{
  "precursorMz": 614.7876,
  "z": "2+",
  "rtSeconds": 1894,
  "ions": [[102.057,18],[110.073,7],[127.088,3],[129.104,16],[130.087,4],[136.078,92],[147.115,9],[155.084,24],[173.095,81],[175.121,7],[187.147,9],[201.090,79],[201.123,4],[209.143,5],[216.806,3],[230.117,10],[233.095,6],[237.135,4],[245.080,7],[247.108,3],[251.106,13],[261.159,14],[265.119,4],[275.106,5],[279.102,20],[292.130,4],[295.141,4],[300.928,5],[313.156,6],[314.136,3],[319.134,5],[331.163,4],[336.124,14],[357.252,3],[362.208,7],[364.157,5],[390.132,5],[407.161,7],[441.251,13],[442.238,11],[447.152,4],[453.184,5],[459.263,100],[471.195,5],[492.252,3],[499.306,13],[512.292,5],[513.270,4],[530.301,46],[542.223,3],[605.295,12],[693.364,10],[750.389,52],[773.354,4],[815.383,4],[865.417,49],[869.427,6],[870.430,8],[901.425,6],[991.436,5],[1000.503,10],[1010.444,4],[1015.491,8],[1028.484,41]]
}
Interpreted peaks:
147.115 y1
261.159 y2
362.208 y3
459.263 y4
530.301 y5
693.364 y6
750.389 y7
865.417 y8
1028.484 y9
201.090 b2
364.157 b3
129.104 y1-H2O
130.087 y1-NH3
441.251 y4-H2O
442.238 y4-NH3
512.292 y5-H2O
513.270 y5-NH3
173.095 a2
251.106 internal YD-CO
279.102 internal YD
313.156 internal PTN
336.124 internal YDG
407.161 internal DGYA
102.057 imm E
136.078 imm Y
Rank 1: AEYDGYAPTNK
Confidence in the match: 0.99
Modifications: none
Molecular formula: C54H77N13O20
Calculated mass: 1227.5408 Da
Error: +16.2 ppm
Explained intensity: 75%
Backbone bonds with an ion: 9 of 10
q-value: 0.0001
Stretches of unproven order: A1-E2

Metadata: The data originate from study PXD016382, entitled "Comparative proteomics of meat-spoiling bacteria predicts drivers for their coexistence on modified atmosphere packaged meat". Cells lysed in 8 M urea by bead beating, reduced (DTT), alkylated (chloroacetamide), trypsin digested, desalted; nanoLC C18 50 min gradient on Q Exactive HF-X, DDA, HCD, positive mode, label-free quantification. Sample conditions: material: bacterial cells; medium: meat simulation medium; time: exponential growth phase. The digesting enzyme was trypsin. The spectra come from Q Exactive HF-X, and fragmentation was by HCD.